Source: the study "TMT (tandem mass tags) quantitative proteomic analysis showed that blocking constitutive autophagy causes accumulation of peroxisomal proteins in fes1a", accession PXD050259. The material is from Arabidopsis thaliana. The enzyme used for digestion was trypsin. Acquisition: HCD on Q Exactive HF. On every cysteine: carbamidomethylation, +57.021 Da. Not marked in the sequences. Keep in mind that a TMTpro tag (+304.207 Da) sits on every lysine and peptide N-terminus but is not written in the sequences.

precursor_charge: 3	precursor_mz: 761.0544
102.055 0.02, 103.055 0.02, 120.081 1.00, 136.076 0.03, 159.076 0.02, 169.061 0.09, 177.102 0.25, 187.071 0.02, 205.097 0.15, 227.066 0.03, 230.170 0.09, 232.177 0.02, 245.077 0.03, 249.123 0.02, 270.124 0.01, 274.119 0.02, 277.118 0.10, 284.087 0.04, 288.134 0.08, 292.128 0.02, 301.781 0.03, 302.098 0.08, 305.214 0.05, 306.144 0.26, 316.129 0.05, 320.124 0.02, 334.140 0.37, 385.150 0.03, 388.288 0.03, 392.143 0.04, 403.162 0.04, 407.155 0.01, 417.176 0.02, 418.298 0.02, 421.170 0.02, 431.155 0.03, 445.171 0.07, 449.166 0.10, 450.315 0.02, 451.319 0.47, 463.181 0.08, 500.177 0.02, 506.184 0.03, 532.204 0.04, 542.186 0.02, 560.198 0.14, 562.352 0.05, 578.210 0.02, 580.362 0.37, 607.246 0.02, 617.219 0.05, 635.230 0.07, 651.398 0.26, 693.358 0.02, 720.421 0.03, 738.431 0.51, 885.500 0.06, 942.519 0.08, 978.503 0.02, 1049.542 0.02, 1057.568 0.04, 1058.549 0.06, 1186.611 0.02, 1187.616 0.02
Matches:
- LCDVADAYSSDETVK [0.90]
Mods: only the fixed ones
Chemical formula: C85[13C]14H159N19[15N]4O35S
Monoisotopic mass: 2280.1441 Da
Error: -1.2 ppm
Intensity explained: 11%
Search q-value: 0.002
Order not fixed by the main ion series: C2-D3, V4-D6, Y8-V14
Identified fragments: 451.319 is y1, 418.298 is b1, 693.358 is b3, 978.503 is b6, 1049.542 is b7, 102.055 is imm E, 136.076 is imm Y, 305.214 is whole tag